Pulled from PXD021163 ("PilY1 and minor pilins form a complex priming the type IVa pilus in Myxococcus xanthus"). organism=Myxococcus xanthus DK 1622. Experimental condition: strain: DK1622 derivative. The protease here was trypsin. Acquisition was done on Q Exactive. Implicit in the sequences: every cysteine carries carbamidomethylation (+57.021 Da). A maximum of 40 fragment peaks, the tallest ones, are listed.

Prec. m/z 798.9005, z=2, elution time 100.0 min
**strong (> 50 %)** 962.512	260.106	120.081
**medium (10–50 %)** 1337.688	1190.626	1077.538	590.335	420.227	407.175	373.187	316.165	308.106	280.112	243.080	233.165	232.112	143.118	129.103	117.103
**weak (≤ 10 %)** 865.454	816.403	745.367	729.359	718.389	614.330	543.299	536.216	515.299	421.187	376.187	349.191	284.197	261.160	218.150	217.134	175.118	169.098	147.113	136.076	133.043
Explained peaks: y1 = 147.113 | y2 = 218.150 | y3 = 349.191 | y4 = 420.227 | y6 = 590.335 | y7 = 718.389 | y8 = 865.454 | y9 = 962.512 | y10 = 1077.538 | y11 = 1190.626 | y12 = 1337.688 | b2 = 260.106 | b3 = 407.175 | y1-H2O = 129.103 | a2 = 232.112 | internal FI-CO = 233.165 | internal FI = 261.160 | internal CF-CO = 280.112 | internal CF = 308.106 | internal PFQ = 373.187 | internal FID = 376.187 | internal CFID = 536.216 | internal PFQGLA = 614.330 | imm. F = 120.081 | imm. C(cam) = 133.043
Proposed peptides:
* VCFIDPFQGLAMAK (prob. 99%)
Backbone bonds with an ion: 11 of 13
Protein match: Receptor family ligand-binding protein (MXAN_1151, Q1DD62)
Protein's organism: Myxococcus xanthus
Neutral mass: 1595.786 Da
Residues the ladder does not order: V1-C2, G9-L10